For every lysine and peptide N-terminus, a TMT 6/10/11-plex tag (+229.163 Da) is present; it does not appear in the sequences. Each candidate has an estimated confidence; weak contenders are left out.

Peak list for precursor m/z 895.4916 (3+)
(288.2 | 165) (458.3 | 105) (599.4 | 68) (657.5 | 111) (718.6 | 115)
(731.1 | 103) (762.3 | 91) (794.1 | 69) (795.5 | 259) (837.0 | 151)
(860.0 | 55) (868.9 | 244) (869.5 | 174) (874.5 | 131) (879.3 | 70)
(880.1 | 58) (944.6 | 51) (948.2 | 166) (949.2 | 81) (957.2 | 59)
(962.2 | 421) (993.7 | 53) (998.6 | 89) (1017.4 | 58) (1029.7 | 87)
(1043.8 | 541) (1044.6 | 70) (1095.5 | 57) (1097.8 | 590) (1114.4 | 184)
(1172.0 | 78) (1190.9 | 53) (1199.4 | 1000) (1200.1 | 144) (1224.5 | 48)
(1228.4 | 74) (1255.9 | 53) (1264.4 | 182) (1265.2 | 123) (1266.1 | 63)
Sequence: LDQLKQEFEFWYPVDLR (0.99)
Mods: only the fixed ones; Formula: C122[13C]8H192N26[15N]2O33; Theoretical neutral mass: 2683.4416 Da; Intensity explained: 62%; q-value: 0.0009; From protein: Leucine--tRNA ligase, cytoplasmic (LARS1, Q9P2J5); Organism: Homo sapiens; Observed mass: 2683.453 Da
Fragment ions:
- 288.2: y2
- 458.3: b2
- 599.4: y5
- 657.5: b7²⁺
- 731.1: b8²⁺
- 762.3: y6
- 795.5: b9²⁺
- 860.0: b10-H2O²⁺
- 868.9: b10²⁺
- 948.2: y7
- 949.2: y7 M+1
- 962.2: b11²⁺
- 993.7: y13²⁺
- 1043.8: b12²⁺
- 1095.5: y8
- 1114.4: y15²⁺
- 1172.0: y16²⁺
- 1199.4: b15²⁺
- 1224.5: y9
- 1255.9: b16²⁺

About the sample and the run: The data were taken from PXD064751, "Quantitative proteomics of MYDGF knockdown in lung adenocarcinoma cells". Organism of origin: Homo sapiens. Proteins were cut into peptides with trypsin. Instrument = Orbitrap Fusion Lumos; fragmentation = CID. Fragment masses are of low resolution, good to about 0.5 m/z.